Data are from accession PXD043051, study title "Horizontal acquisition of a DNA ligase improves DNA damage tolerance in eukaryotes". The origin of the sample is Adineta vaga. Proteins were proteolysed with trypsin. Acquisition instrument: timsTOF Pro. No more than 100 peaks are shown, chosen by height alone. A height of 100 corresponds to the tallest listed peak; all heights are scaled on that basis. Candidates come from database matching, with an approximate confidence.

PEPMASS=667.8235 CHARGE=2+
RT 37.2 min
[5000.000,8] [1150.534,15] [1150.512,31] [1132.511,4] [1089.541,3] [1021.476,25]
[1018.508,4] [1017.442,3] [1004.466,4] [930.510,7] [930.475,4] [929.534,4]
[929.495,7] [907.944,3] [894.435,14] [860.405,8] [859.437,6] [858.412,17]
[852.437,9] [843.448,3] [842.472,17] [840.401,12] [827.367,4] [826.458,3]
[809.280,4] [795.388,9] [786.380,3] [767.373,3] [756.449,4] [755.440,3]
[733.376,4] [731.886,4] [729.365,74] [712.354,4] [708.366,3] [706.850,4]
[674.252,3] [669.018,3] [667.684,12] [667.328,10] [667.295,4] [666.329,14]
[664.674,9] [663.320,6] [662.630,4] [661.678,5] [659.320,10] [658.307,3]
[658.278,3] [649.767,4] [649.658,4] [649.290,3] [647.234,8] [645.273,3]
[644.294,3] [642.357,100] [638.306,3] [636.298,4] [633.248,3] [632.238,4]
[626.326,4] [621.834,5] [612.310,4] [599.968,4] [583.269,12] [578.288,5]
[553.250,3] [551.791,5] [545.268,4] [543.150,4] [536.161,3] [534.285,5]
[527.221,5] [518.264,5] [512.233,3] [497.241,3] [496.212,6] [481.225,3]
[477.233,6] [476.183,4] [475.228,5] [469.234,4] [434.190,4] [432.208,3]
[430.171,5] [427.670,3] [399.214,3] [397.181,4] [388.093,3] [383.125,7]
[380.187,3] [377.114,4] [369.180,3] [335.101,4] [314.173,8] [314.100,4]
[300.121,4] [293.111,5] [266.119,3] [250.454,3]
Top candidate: AIEYEPNGQWK, 99%
Mods: none
Calculated mass: 1333.6303 Da
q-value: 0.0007
Stretches of unproven order: A1-I2, P6-N7, G8-K11
Identified fragments:
ion	m/z
b3	314.17
int(PNGQ)	397.18
b4	477.23
y4	518.26
parent-NH3^2+	659.32
y6-NH3	712.35
y6	729.37
y7-H2O	840.40
y7	858.41
y8-NH3	1004.47
y8	1021.48
y9-H2O	1132.51
y9	1150.51